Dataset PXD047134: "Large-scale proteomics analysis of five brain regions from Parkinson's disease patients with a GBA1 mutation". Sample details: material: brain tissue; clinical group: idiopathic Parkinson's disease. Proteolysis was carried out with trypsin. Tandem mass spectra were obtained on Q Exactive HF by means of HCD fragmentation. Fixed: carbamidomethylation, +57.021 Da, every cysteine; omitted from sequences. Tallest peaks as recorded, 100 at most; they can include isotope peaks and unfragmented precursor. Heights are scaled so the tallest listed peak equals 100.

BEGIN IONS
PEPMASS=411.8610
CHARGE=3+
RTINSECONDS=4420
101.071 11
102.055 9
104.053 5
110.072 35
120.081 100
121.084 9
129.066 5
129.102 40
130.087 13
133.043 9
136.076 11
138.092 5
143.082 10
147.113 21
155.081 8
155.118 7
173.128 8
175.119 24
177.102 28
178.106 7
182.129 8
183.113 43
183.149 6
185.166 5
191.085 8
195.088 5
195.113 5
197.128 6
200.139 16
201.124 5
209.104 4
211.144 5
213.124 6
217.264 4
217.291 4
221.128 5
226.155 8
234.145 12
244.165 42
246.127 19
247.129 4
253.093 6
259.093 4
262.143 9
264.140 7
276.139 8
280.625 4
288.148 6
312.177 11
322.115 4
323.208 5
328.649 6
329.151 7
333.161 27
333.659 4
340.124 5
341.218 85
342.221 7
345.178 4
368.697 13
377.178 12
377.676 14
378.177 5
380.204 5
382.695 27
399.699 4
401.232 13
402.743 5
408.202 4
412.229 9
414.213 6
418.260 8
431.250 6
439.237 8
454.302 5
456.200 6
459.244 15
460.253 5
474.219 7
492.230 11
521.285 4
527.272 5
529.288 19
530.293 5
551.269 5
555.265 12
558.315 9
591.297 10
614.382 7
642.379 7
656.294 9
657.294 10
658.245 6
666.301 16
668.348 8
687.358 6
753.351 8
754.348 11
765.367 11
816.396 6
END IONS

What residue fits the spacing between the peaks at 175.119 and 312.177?
Here the gap is 137.058, a match for histidine (H) with its residue mass of 137.059.

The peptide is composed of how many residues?
10 amino acid residues.

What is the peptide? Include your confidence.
{"QASMEEVFHR": "confident"}

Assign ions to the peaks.
101.07 -> a1; 102.06 -> Imm-E; 104.05 -> Imm-M; 110.07 -> Imm-H; 120.08 -> Imm-F; 121.08 -> Imm-F isotope; 175.12 -> y1; 312.18 -> y2; 399.70 -> y6-H2O 2+; 459.24 -> y3; 474.22 -> y7 2+; 558.32 -> y4; 658.25 -> b6-H2O; 687.36 -> y5; 816.40 -> y6
Apparently also in the isolation window: RMLQLVEESK, 3+, precursor 411.56. Ions: 147.11 -> y1; 234.15 -> y2; 288.15 -> b2; 401.23 -> b3; 492.23 -> y4; 529.29 -> b4; 591.30 -> y5